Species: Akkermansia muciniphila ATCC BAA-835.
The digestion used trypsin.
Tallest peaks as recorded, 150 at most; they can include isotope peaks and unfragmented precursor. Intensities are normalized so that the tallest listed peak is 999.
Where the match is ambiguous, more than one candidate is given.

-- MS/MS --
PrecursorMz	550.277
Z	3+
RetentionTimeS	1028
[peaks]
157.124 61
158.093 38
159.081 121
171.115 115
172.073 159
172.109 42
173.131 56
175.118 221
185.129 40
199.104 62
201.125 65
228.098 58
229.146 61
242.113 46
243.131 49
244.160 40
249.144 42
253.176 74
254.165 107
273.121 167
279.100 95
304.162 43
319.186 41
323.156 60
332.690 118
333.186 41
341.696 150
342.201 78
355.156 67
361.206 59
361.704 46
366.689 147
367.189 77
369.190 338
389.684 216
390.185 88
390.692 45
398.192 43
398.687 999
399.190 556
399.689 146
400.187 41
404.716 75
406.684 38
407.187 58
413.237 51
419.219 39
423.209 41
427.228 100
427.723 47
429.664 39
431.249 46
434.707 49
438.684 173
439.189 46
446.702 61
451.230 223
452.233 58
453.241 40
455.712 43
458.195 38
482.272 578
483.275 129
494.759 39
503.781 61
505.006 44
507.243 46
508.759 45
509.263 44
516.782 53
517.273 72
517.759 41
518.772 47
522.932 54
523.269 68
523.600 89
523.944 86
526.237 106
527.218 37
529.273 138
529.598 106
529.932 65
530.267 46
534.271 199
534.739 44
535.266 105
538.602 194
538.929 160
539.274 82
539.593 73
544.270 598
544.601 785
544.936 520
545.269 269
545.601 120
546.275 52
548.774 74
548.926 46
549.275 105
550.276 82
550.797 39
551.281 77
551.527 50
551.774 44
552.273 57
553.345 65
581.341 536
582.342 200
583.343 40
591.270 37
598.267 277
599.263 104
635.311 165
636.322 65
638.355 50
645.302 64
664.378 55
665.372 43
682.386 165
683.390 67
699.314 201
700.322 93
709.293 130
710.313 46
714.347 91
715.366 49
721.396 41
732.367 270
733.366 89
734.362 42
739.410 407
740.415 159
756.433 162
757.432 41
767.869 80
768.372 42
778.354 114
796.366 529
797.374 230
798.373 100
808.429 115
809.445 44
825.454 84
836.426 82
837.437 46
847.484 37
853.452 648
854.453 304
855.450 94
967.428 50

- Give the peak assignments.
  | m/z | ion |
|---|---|
| 175.118 | y1 |
| 304.162 | y2 |
| 451.230 | y3 |
| 598.267 | y4 |
| 699.314 | y5 |
| 796.366 | y6 |
| 398.687 | y6(2+) |
| 455.712 | y7(2+) |
| 967.428 | y8 |
| 534.739 | y9(2+) |
| 254.165 | b2 |
| 369.190 | b3 |
| 482.272 | b4 |
| 581.341 | b5 |
| 682.386 | b6 |
| 341.696 | b6(2+) |
| 739.410 | b7 |
| 853.452 | b8 |
| 427.228 | b8(2+) |
| 158.093 | y1-17 |
| 534.271 | y4-64 |
| 635.311 | y5-64 |
| 732.367 | y6-64 |
| 778.354 | y6-18 |
| 366.689 | y6-64(2+) |
| 389.684 | y6-18(2+) |
| 446.702 | y7-18(2+) |
| 526.237 | y9-17(2+) |
| 664.378 | b6-18 |
| 665.372 | b6-17 |
| 332.690 | b6-18(2+) |
| 333.186 | b6-17(2+) |
| 721.396 | b7-18 |
| 361.206 | b7-18(2+) |
| 836.426 | b8-17 |
| 517.273 | b10-18(2+) |
| 517.759 | b10-17(2+) |
| 553.345 | a5 |
| 825.454 | a8 |
| 544.270 | p-18(3+) |
| 544.601 | p-17(3+) |
| 550.276 | p(3+) |
| 172.073 | internal GN |
| 201.125 | internal VT |
| 273.121 | internal TGN |
| 342.201 | b6(2+) M+1 |
| 361.704 | b7-18(2+) M+1 |
| 367.189 | y6-64(2+) M+1 |
| 390.185 | y6-18(2+) M+1 |
| 399.190 | y6(2+) M+1 |
| 399.689 | y6(2+) M+2 |
| 400.187 | y6(2+) M+3 |
| 452.233 | y3 M+1 |
| 483.275 | b4 M+1 |
| 544.936 | p-17(3+) M+1 |
| 545.269 | p-17(3+) M+2 |
| 545.601 | p-17(3+) M+3 |
| 582.342 | b5 M+1 |
| 583.343 | b5 M+2 |
| 683.390 | b6 M+1 |
| 700.322 | y5 M+1 |
| 733.366 | y6-64 M+1 |
| 734.362 | y6-64 M+2 |
| 740.415 | b7 M+1 |
| 797.374 | y6 M+1 |
| 798.373 | y6 M+2 |
| 854.453 | b8 M+1 |
| 855.450 | b8 M+2 |

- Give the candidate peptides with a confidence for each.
  RPDLVTGNPTM(ox)FER - 99%

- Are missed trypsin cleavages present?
  Count: 0.

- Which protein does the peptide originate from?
  Alpha-glucan phosphorylase (Amuc_0235, B2UMC9), residues 363 to 376.

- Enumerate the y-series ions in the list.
  y1, y2, y3, y4, y5, y6, y7, y8 and y9.